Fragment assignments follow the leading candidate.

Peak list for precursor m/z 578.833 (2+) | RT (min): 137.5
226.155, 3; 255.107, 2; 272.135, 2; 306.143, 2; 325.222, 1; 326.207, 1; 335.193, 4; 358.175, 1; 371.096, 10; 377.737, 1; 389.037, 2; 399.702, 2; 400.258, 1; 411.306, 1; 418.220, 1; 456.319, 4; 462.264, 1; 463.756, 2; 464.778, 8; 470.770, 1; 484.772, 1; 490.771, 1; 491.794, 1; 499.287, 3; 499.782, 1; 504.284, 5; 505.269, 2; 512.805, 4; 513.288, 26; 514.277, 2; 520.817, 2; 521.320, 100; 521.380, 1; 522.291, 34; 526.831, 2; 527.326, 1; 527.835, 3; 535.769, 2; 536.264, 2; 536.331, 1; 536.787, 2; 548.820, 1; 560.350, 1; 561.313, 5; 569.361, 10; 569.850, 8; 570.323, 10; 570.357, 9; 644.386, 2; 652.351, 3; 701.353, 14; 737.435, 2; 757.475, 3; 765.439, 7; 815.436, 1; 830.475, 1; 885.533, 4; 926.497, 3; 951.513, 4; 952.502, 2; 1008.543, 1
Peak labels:
y5: 644.386
y6: 757.475
y7: 885.533
y8²⁺: 521.320
b2: 272.135
b4: 513.288
b5²⁺: 335.193
b7²⁺: 484.772
y8-NH3²⁺: 512.805
b2-NH3: 255.107
b5-NH3: 652.351
b6-NH3: 765.439
b7-NH3: 951.513
b8-NH3: 1008.543
b8-H2O²⁺: 504.284
precursor-NH3²⁺: 570.323
Suggested sequence: DRQIRLWGL
How sure: 99%
Molecular formula: C52H85N17O13
Bonds covered: 6 of 8
Protein: SUMO-activating enzyme subunit 1 (SAE1, Q9UBE0)

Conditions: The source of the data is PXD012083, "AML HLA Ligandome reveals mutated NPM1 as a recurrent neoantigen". The analysed material came from Homo sapiens. Conditions of this sample: material: peripheral blood mononuclear cells; clinical group: acute myeloid leukemia; extract: HLA-bound peptides (immunoprecipitation). Data were acquired on peptides that had not been treated with a protease. Precursor fragmentation: CID.